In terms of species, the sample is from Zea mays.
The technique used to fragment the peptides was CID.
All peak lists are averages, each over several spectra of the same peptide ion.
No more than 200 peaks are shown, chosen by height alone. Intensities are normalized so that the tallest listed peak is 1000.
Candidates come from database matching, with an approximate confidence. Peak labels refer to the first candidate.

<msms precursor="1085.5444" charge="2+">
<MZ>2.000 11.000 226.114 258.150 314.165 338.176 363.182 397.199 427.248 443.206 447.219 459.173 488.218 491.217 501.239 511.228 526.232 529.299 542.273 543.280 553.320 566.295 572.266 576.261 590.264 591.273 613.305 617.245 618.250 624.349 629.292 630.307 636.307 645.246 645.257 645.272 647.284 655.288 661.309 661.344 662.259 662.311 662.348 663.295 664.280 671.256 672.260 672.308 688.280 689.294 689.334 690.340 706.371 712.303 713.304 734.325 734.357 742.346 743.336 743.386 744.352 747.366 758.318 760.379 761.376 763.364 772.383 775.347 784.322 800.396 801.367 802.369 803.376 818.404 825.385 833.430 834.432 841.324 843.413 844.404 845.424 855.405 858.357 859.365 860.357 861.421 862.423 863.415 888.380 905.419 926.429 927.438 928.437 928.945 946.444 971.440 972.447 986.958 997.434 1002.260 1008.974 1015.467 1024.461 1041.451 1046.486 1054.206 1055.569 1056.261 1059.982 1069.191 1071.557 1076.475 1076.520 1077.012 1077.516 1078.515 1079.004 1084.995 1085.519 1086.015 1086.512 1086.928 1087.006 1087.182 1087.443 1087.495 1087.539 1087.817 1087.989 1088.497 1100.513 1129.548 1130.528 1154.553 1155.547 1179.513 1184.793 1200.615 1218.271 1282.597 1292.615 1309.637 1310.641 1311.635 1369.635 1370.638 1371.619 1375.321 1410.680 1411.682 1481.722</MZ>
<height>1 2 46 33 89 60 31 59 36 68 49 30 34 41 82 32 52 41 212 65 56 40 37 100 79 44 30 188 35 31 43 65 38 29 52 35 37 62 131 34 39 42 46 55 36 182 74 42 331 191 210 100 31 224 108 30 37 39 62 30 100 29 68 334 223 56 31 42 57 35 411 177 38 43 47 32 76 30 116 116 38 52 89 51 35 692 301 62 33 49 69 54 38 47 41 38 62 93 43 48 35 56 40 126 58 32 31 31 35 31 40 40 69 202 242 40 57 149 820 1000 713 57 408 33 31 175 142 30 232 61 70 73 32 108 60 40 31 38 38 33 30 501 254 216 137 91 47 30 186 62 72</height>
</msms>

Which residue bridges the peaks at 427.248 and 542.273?
The distance between the peaks is 115.025, which fits the residue mass of aspartate (D), 115.027.

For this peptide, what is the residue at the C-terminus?
Arginine, R.

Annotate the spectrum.
y2 +YR (338.176), y3 +Y (501.239), y4 +Q (629.292), y5 +N (743.336), y6 +D (858.357), y7 +L (971.440), y10 +PLQ (1309.637), y11 +T (1410.680), y12 +A (1481.722), y15^2 +LDF (928.945), b3 +VVD (314.165), b4 +L (427.248), b5 +D (542.273), b6 +F (689.334), b7 +A (760.379), b8 +T (861.421), b10 +PL (1071.557), y6-NH3 (841.324), y10-NH3 (1292.615), b8-H2O (843.413), a6 (661.344), a8 (833.430), precursor-H2O^2 (1076.520), precursor-NH3^2 (1077.012), precursor^2 (1085.519), internal-VDLD (443.206), internal-LDFA (447.219), b5 iso1 (543.280), b6 iso1 (690.340), b7 iso1 (761.376), b8-H2O iso1 (844.404), y6 iso1 (859.365), y6 iso2 (860.357), b8 iso1 (862.423), b8 iso2 (863.415), precursor-NH3^2 iso1 (1077.516), precursor^2 iso1 (1086.015), precursor^2 iso2 (1086.512), precursor^2 iso3 (1087.006), y10 iso1 (1310.641), y10 iso2 (1311.635), y11 iso1 (1411.682)

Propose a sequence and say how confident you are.
VVDLDFATPLQLDNQYYR
Match confidence: 0.99
Close rivals: n/a